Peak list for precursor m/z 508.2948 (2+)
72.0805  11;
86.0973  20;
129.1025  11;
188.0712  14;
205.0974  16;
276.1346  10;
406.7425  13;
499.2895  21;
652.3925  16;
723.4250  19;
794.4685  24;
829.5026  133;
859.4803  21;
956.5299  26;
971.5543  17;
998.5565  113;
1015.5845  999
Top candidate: RTALRAAAW [90%]
Modified residues: none
Theoretical neutral mass: 1014.5723 Da
Precursor error: +2.7 ppm
Share of listed intensity explained: 77%
Observed mass: 1014.575 Da
Fragment assignments:
72.0805  11 = ?;
86.0973  20 = imm(L/I);
129.1025  11 = ?;
188.0712  14 = ?;
205.0974  16 = y1;
276.1346  10 = y2;
406.7425  13 = ?;
499.2895  21 = parent-H2O^2;
652.3925  16 = b6-NH3;
723.4250  19 = b7-NH3;
794.4685  24 = b8-NH3;
829.5026  133 = ?;
859.4803  21 = y8;
956.5299  26 = ?;
971.5543  17 = ?;
998.5565  113 = ?;
1015.5845  999 = parent

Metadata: Derived from Homo sapiens. Experimental condition: extract: MHC class I immunoprecipitated peptides. The workflow contained no protease digestion step. Instrument for these spectra: orbitrap.